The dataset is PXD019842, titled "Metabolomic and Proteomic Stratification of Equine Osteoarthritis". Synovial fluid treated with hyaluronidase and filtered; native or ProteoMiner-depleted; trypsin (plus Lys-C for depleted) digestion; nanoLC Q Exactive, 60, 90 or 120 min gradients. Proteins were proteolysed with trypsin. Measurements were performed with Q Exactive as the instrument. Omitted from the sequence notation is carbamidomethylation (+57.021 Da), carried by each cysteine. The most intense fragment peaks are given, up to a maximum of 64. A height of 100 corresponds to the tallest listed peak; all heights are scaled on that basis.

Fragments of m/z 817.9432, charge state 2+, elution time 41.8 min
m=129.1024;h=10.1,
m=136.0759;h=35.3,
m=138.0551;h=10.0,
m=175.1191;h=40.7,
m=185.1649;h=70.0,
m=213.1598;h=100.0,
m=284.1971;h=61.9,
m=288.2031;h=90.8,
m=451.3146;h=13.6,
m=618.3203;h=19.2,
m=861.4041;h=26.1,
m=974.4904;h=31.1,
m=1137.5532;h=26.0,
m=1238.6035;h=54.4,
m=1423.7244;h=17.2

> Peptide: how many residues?
14 residues.

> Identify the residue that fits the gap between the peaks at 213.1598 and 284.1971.
Measured gap 71.0373 versus residue mass 71.0371: a match to alanine (A).

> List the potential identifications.
VLAITYLNESQDLR (very high, 99%)

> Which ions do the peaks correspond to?
175.12 (y1 +R); 288.20 (y2 +L); 618.32 (y5 +SQD); 861.40 (y7 +NE); 974.49 (y8 +L); 1137.55 (y9 +Y); 1238.60 (y10 +T); 213.16 (b2 +VL); 284.20 (b3 +A); 185.16 (a2); 136.08 (imm Y)

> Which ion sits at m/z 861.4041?
The m/z 861.4041 peak is y7, meaning the last 7 residues (NESQDLR), charge 1+.

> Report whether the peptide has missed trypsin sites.
It has none.